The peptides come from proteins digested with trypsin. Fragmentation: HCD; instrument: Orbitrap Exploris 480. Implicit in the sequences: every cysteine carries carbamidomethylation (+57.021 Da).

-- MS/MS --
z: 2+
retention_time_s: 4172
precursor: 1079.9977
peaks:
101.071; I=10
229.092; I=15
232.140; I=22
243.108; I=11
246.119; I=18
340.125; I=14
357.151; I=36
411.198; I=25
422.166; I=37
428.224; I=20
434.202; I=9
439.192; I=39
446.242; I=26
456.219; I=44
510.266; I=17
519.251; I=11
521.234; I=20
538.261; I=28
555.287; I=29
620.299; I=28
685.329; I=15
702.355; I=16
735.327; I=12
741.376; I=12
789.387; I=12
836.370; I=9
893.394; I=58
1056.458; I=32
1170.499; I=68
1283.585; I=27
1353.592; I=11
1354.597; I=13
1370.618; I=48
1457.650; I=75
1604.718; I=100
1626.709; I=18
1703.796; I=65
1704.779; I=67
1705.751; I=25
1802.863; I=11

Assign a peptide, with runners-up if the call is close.
GGNQVVFSSINYGTDTSAEGR
Confidence: very strong
Alternatives: nothing close

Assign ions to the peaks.
1604.718 y15
1457.650 y14
1170.499 y11
1703.796 y16
893.394 y9
1370.618 y13
456.219 b5
439.192 b5-NH3
357.151 b4
1056.458 y10
555.287 b6
538.261 b6-NH3
620.299 y6
1283.585 y12
232.140 y2
428.224 a5
702.355 b7
685.329 b7-NH3
229.092 b3
340.125 b4-NH3
1354.597 y13-NH3 13C
789.387 b8
735.327 y7
519.251 y5
1802.863 y17
243.108 int NQ
1353.592 y13-NH3
101.071 Q immonium
836.370 y8

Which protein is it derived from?
Anaerobic ribonucleoside-triphosphate reductase (BT_1998, Q8A688, Bacteroides thetaiotaomicron), residues 336 to 356; number of other genes with the same peptide: 29.